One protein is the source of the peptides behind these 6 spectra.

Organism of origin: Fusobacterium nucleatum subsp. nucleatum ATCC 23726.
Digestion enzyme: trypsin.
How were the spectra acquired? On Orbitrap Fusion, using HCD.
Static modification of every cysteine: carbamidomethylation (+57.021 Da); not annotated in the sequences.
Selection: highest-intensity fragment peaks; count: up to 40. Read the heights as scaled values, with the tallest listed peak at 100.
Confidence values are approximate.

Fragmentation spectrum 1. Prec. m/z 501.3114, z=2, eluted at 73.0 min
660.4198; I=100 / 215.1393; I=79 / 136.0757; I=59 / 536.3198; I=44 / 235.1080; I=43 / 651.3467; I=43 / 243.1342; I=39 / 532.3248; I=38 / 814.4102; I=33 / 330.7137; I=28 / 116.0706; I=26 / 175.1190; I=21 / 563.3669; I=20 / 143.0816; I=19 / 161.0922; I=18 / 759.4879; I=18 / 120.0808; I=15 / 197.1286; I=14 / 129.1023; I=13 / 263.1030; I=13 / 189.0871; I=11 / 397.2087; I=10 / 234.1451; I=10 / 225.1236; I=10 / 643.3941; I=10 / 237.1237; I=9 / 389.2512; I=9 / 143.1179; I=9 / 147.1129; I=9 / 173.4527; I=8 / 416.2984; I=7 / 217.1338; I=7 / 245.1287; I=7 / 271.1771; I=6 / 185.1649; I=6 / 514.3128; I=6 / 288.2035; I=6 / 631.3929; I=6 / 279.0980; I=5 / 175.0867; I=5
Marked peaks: 147.1129 = y1 +K, 416.2984 = y3 +LR, 563.3669 = y4 +F, 660.4198 = y5 +P, 330.7137 = y5^2, 759.4879 = y6 +V, 243.1342 = b2 +EI, 129.1023 = y1-18, 643.3941 = y5-17, 225.1236 = b2-18, 215.1393 = a2, 514.3128 = int PFLR, 120.0808 = immonium F
Candidates: {"EIVPFLRK": 0.99}
Apparently also in the isolation window: STYDFTLR, charge 2, m/z 501.75; its peaks: 175.1190 = y1, 189.0871 = b2, 288.2035 = y2, 389.2512 = y3, 536.3198 = y4, 651.3467 = y5, 814.4102 = y6

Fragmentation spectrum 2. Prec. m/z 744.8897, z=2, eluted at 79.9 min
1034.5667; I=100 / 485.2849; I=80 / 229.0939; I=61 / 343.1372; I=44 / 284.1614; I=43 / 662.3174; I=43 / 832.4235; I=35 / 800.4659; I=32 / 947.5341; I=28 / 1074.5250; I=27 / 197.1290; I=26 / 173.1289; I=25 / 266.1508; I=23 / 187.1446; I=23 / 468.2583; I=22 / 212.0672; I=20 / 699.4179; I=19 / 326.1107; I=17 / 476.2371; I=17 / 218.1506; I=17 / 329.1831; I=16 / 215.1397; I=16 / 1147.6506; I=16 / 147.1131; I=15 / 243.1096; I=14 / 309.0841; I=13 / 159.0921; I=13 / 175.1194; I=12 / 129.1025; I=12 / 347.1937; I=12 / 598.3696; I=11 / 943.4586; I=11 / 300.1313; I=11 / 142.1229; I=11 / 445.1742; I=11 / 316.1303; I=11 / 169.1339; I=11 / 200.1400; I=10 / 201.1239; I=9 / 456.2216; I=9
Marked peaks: 147.1131 = y1 +K, 218.1506 = y2 +A, 347.1937 = y3 +E, 476.2371 = y4 +E, 662.3174 = y5 +W, 832.4235 = y7 +GI, 1074.5250 = y9 +NQ, 215.1397 = b2 +LT, 129.1025 = y1-18, 200.1400 = y2-18, 201.1239 = y2-17, 329.1831 = y3-18, 943.4586 = y8-17, 197.1290 = b2-18, 284.1614 = b3-18, 187.1446 = a2, 300.1313 = int NQG, 445.1742 = int WEE, 159.0921 = immonium W
Candidates: {"LTSINQGIWEEAK": 0.99}
Apparently also in the isolation window: NNNISFTTIPVNR, charge 2, m/z 745.39; its peaks: 175.1194 = y1, 229.0939 = b2, 343.1372 = b3, 456.2216 = b4, 485.2849 = y4, 598.3696 = y5, 699.4179 = y6, 800.4659 = y7, 947.5341 = y8, 1034.5667 = y9, 1147.6506 = y10

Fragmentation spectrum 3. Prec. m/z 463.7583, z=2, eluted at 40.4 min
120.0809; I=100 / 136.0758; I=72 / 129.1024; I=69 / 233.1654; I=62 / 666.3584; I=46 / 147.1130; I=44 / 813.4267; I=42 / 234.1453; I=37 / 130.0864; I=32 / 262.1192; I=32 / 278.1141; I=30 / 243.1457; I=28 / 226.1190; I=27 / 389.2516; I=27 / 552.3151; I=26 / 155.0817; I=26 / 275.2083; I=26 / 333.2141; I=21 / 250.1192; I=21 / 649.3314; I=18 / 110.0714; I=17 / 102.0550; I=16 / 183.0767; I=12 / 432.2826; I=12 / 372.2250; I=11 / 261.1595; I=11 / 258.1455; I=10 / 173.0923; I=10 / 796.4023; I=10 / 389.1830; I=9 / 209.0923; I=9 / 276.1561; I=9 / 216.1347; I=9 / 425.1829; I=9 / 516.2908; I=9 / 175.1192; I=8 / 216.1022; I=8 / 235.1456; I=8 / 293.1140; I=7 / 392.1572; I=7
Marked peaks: 147.1130 = y1 +K, 275.2083 = y2 +K, 389.2516 = y3 +N, 552.3151 = y4 +Y, 666.3584 = y5 +N, 813.4267 = y6 +F, 261.1595 = b2 +IF, 129.1024 = y1-18, 130.0864 = y1-17, 372.2250 = y3-17, 649.3314 = y5-17, 796.4023 = y6-17, 233.1654 = a2, 243.1457 = int NK, 250.1192 = int NY-28, 262.1192 = int FN, 278.1141 = int NY, 392.1572 = int NYN, 425.1829 = int FNY, 120.0809 = immonium F, 136.0758 = immonium Y
Candidates: {"IFNYNKK": 0.99}

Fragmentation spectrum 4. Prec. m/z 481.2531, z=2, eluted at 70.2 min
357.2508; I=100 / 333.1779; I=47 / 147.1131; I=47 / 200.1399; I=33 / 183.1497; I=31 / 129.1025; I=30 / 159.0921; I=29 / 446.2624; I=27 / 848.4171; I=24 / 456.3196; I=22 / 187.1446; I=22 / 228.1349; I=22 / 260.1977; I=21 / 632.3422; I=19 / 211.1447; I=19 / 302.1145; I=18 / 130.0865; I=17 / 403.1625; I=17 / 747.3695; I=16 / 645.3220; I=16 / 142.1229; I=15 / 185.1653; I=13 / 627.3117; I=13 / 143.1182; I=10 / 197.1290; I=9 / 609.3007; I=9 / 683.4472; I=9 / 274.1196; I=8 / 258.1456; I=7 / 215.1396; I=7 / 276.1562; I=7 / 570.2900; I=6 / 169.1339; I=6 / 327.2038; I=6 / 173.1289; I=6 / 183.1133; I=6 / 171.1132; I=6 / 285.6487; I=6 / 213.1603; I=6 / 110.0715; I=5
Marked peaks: 147.1131 = y1 +K, 276.1562 = y2 +E, 333.1779 = y3 +G, 446.2624 = y4 +L, 632.3422 = y5 +W, 747.3695 = y6 +D, 848.4171 = y7 +T, 215.1396 = b2 +IT, 129.1025 = y1-18, 130.0865 = y1-17, 258.1456 = y2-18, 197.1290 = b2-18, 187.1446 = a2, 403.1625 = int TDW, 159.0921 = immonium W
Candidates: {"ITDWLGEK": 0.99}
Apparently also in the isolation window: KATEGTGINIVPLK, charge 3, m/z 480.95; its peaks: 200.1399 = b2, 260.1977 = y2, 357.2508 = y3, 456.3196 = y4, 645.3220 = b7, 683.4472 = y6

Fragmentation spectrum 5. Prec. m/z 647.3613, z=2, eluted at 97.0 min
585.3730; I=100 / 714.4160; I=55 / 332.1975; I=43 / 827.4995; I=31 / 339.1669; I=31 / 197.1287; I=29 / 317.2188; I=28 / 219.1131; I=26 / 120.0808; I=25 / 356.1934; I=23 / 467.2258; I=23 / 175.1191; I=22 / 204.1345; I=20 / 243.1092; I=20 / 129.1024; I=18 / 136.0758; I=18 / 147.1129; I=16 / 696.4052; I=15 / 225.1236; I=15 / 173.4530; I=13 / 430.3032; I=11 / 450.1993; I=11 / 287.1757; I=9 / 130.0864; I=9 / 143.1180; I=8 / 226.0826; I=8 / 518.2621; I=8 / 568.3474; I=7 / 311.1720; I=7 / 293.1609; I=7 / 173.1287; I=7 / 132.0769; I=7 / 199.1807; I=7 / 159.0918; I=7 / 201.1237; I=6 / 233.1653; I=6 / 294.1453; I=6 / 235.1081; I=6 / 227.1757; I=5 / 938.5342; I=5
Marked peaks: 175.1191 = y1 +R, 585.3730 = y5, 714.4160 = y6 +E, 827.4995 = y7 +I, 225.1236 = b2 +(-17.03)-QI, 339.1669 = b3 +N, 467.2258 = b4 +Q, 568.3474 = y5-17, 696.4052 = y6-18, 938.5342 = y8-17, 450.1993 = b4-17, 197.1287 = a2, 311.1720 = a3, 173.1287 = int SL-28, 199.1807 = int LI-28, 201.1237 = int SL, 227.1757 = int LI, 243.1092 = int NQ, 356.1934 = int INQ
Candidates: {"(-17.03)-QINQIEPSLIR": 0.99}

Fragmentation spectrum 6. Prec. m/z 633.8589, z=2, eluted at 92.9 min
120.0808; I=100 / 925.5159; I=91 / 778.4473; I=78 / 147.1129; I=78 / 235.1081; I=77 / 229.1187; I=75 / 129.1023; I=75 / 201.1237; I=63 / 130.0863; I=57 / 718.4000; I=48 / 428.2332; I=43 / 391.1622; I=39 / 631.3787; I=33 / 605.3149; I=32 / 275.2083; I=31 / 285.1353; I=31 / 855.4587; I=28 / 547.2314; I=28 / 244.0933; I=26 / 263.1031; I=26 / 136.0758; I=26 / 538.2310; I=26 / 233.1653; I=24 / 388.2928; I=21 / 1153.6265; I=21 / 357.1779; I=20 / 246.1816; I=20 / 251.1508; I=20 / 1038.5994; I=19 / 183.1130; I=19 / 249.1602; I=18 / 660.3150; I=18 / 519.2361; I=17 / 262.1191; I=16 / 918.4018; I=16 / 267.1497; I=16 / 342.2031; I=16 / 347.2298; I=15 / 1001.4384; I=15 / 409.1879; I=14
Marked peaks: 147.1129 = y1 +K, 275.2083 = y2 +K, 388.2928 = y3 +L, 631.3787 = y5 +NE, 778.4473 = y6 +F, 925.5159 = y7 +F, 1038.5994 = y8 +I, 1153.6265 = y9 +D, 229.1187 = b2 +LD, 342.2031 = b3 +I, 129.1023 = y1-18, 130.0863 = y1-17, 201.1237 = a2, 244.0933 = int NE, 262.1191 = int FN, 357.1779 = int NEL, 391.1622 = int FNE, 409.1879 = int FFN, 538.2310 = int FFNE, 120.0808 = immonium F
Candidates: {"LDIFFNELKK": 0.99}

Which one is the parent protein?
Metal-dependent carboxypeptidase (taq, D5RE17).

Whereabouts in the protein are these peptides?
LTSINQGIWEEAK (104-116), IFNYNKK (131-137), LDIFFNELKK (166-175), EIVPFLRK (176-183), QINQIEPSLIR (334-344), ITDWLGEK (448-455).

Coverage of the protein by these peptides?
Out of 496 residues, 57; that is 11%.